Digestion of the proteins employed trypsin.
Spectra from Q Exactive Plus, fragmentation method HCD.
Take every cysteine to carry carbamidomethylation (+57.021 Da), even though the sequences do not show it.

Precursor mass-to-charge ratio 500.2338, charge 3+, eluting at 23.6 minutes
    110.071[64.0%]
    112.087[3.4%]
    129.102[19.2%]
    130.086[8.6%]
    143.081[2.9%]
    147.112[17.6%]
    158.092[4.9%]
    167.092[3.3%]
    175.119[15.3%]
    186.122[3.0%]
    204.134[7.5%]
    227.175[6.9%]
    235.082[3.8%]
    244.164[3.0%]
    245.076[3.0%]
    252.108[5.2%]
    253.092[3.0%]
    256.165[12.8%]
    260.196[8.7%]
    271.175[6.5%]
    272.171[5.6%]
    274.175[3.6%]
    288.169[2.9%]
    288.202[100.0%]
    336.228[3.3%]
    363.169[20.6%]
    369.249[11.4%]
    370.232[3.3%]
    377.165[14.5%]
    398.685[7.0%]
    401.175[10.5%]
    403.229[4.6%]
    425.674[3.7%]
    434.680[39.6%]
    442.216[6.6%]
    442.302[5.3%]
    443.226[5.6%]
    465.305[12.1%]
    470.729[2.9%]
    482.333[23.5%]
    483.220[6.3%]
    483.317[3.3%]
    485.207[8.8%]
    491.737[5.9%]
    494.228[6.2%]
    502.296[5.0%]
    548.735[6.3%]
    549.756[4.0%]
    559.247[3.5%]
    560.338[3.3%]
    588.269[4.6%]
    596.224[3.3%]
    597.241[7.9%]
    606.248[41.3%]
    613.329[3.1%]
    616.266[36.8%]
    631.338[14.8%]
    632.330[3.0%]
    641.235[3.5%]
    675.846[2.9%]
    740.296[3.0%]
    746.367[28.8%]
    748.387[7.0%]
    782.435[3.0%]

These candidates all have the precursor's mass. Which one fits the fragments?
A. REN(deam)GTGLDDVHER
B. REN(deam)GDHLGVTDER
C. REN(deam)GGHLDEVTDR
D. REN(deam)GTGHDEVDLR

REN(deam)GTGHDEVDLR (D).

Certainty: 98%
Interpreted peaks: y1 (175.119) | y2 (288.202) | y3 (403.229) | y4 (502.296) | y5 (631.338) | y6 (746.367) | y7++ (442.216) | y8++ (470.729) | y10++ (549.756) | b3 (401.175) | b5 (559.247) | b6 (616.266) | b7++ (377.165) | b8++ (434.680) | b10++ (548.735) | b11++ (606.248) | y1-NH3 (158.092) | y2-NH3 (271.175) | y5-H2O (613.329) | b8-H2O++ (425.674) | b11-H2O++ (597.241) | a6 (588.269) | prec-H2O+++ (494.228) | int(EN(deam)) (245.076) | int(HD) (253.092) | imm. H (110.071) | imm. R-NH3 (112.087)